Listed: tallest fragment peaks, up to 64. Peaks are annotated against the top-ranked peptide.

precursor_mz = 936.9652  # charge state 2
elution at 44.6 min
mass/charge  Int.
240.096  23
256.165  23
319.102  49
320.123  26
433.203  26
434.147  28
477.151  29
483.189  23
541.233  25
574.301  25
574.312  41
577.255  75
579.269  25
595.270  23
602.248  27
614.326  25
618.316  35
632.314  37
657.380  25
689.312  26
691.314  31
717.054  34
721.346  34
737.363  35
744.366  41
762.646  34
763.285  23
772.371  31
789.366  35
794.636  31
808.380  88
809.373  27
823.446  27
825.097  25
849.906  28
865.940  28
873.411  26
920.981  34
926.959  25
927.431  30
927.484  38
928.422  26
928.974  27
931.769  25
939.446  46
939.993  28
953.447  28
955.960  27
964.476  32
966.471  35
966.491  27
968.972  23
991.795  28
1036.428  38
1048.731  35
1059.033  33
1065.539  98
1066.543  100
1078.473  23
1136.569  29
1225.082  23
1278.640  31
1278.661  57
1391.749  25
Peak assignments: {"574.301": "y5", "737.363": "y6 +Y", "966.471": "y9 +GAT", "1065.539": "y10 +V", "1278.661": "y13 +GGV", "1391.749": "y14 +L", "595.270": "b6", "808.380": "b9 +GGV", "964.476": "b11 +VG", "1136.569": "b13 +AT", "577.255": "b6-H2O", "691.314": "b8-H2O", "256.165": "GVV internal", "1066.543": "y10 iso1"}
Candidate: SGYSSLGGVVGATYPAQMK, 90%
Chemical formula: C82H129N21O27S; Precursor mass error: +3.8 ppm; Species: Candidatus Lokiarchaeum; Precursor neutral mass: 1871.916 Da; Order not fixed by the main ion series: S1-S5, G7-V9, A12-T13, P15-K19

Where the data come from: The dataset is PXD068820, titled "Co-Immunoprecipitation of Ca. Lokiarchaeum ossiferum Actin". Material from Candidatus Lokiarchaeum ossiferum was analysed. Recorded for this sample: material: formaldehyde-crosslinked cell lysate; treatment: IgG beads (control); extract: immunoprecipitation, on-bead digest. The protease here was trypsin. Spectra from timsTOF HT.